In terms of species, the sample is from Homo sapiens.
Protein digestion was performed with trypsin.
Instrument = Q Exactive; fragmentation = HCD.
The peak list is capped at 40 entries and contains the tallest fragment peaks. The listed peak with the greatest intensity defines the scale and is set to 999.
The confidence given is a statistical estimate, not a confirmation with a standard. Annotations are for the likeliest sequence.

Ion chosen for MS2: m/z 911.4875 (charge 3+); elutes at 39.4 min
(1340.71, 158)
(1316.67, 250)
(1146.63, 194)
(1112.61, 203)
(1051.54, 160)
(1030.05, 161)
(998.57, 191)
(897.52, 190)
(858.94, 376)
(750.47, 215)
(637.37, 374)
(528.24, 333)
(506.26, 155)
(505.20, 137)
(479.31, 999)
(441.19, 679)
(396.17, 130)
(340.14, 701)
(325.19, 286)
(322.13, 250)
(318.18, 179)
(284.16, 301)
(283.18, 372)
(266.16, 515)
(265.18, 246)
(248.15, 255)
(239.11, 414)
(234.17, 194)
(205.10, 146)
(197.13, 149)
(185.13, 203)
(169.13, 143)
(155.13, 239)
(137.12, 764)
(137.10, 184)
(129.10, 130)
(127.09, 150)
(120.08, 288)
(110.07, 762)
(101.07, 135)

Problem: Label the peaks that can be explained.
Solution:
155.13 → y1+
283.18 → y2+
479.31 → y4+
637.37 → y6+
750.47 → y7+
897.52 → y8+
998.57 → y9+
1112.61 → y10+
1340.71 → y12+
1030.05 → y19++
1146.63 → y21++
340.14 → b3+
441.19 → b4+
137.12 → y1-H2O+
265.18 → y2-H2O+
266.16 → y2-NH3+
322.13 → b3-H2O+
858.94 → b16-H2O++
169.13 → int. PV-CO
197.13 → int. PV
234.17 → int. PK[+8.0142]
239.11 → int. HT
318.18 → int. FLG
325.19 → int. PVQ
101.07 → imm(Q)
110.07 → imm(H)
120.08 → imm(F)

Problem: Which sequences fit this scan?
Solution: AMHTPK[+8.0142]PAVGEEK[+8.0142]DINTFLGTPVQK[+8.0142], very strong, 99%

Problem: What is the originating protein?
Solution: Proliferation marker protein Ki-67 (MKI67, P46013), residues 1781 to 1805.